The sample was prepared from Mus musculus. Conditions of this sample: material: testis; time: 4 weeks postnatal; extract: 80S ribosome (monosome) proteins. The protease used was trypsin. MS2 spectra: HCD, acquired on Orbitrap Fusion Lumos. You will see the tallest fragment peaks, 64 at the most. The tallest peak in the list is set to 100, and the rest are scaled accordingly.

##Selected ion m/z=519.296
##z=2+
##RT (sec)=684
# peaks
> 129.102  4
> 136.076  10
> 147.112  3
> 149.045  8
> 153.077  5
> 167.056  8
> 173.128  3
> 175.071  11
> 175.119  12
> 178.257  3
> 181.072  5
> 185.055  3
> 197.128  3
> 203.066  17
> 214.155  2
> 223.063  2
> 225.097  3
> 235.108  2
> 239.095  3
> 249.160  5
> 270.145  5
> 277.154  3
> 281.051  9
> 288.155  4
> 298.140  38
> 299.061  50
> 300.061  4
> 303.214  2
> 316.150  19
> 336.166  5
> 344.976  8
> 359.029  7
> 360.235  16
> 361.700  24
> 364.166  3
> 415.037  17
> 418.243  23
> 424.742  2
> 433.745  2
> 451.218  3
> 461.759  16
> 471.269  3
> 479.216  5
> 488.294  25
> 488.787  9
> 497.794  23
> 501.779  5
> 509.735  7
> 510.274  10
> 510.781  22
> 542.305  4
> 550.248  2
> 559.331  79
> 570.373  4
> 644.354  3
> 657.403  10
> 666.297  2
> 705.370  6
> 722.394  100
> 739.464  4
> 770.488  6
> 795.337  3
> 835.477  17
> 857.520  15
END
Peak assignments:
147.112,y1
570.373,y5
657.403,y6
770.488,y7
857.520,y8
181.072,b1
129.102,y1-H2O
153.077,a1
510.781,p-NH3++
First choice: [Carbamyl]-HSLSGRPLK
Probability correct: 40%
Measured neutral mass: 1036.577 Da